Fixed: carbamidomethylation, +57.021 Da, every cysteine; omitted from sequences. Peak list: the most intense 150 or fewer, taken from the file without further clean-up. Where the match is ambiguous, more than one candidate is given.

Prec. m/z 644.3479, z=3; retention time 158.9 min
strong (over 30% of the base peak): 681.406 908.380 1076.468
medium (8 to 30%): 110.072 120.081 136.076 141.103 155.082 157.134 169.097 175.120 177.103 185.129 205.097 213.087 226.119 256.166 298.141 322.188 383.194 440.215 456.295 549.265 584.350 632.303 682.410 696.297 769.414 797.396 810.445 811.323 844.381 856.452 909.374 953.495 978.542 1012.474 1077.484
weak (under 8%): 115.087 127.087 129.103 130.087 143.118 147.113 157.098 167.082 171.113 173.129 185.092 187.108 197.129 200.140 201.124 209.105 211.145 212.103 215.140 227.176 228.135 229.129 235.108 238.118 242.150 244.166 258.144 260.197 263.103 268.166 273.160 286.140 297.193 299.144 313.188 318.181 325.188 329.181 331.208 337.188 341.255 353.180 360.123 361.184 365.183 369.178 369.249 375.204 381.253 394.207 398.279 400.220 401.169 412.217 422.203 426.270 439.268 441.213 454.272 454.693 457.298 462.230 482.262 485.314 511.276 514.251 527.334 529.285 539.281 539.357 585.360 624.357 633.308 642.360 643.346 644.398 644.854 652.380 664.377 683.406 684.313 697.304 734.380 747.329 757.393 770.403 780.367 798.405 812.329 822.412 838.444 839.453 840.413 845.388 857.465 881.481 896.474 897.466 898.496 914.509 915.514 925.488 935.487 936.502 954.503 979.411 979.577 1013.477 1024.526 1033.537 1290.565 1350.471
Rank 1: LAALGLDDPSPAEPGAPALR
Certainty: 99%
Mods: none
Elemental formula: C85H139N23O28
Theoretical neutral mass: 1930.0160 Da
Mass error: +3.0 ppm
Bond coverage: 14 of 19
From protein: RNA-binding E3 ubiquitin-protein ligase MEX3C (MEX3C, Q5U5Q3)
Protein positions: 52-71
Taxon: Homo sapiens
Observed mass: 1930.022 Da
Order not fixed by the main ion series: L1-A2, P9-S10, P17-L19
Peak identities:
y1: 175.120
y4: 456.295
y5: 527.334
y6: 584.350
y7: 681.406
y8: 810.445
y9: 881.481
y10: 978.542
y17^2+: 838.444
b2: 185.129
b3: 256.166
b4: 369.249
b5: 426.270
b6: 539.357
b8: 769.414
b10: 953.495
y4-NH3: 439.268
y7-NH3: 664.377
b10-H2O: 935.487
a2: 157.134
a4: 341.255
a5: 398.279
int. PGA: 226.119
int. ALG: 242.150
int. GLD: 286.140
int. PAE: 298.141
int. AALG: 313.188
int. PSPA: 353.180
int. PGAPA: 394.207
int. GLDD: 401.169
int. PAE isotope: 299.144
y4 isotope: 457.298
y7 isotope: 682.410
b10 isotope: 954.503

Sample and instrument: Taxonomy: Homo sapiens. Sample details: strain: HEK293T; material: cells; method: Q Exactive, data-dependent MS/MS. The proteins had been digested by trypsin. Fragmentation technique: HCD.